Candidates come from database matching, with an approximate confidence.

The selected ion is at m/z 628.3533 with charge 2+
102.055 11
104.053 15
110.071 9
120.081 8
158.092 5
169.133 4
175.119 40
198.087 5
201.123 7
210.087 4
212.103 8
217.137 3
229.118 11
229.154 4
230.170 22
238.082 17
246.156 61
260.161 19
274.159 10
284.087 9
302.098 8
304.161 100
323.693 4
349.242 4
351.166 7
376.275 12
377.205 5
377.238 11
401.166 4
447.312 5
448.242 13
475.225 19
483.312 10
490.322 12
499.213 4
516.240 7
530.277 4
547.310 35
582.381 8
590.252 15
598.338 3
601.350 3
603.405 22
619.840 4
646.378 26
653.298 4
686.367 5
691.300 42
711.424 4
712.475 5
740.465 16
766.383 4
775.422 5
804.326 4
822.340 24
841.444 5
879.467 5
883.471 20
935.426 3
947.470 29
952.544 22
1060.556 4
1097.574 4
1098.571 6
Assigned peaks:
- y(1), 175.119
- y(2), 304.161
- y(4), 516.240
- y(5), 653.298
- y(6), 766.383
- y(7), 879.467
- b(1), 377.238
- b(2), 490.322
- b(3), 603.405
- b(4), 740.465
- b(6), 952.544
- y(1)-NH3, 158.092
- y(4)-NH3, 499.213
- a(1), 349.242
- a(4), 712.475
- p-NH3++, 619.840
- Imm-E, 102.055
- Imm-H, 110.071
- Imm-F, 120.081
- whole tag, 230.170
Best candidate: [+229.1629]-FLLHPDER
How sure: 99%
Close rivals: nothing close
Modifications: a TMT 6/10/11-plex tag on the N-terminus; Explained intensity: 38%; Cleavages seen: 6 of 7; Observed mass: 1254.692 Da; Stretches of unproven order: P5-D6
Probably mixed in: [+229.1629]-M[+15.9949]AVVEGDLMTDNDAR (3+, m/z 627.97): y(2) 246.156, b(2) 448.242, y(4) 475.225, b(3) 547.310, y(5) 590.252, b(4) 646.378, y(6) 691.300, b(5) 775.422, y(7) 822.340, y(8) 935.426, b(7) 947.470, b(8) 1060.556

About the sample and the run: The biological material was derived from Oceanidesulfovibrio marinus. Conditions of this sample: run type: fraction series; strain: CS1; material: cells. Digested with trypsin. Acquired on Q Exactive Plus with HCD.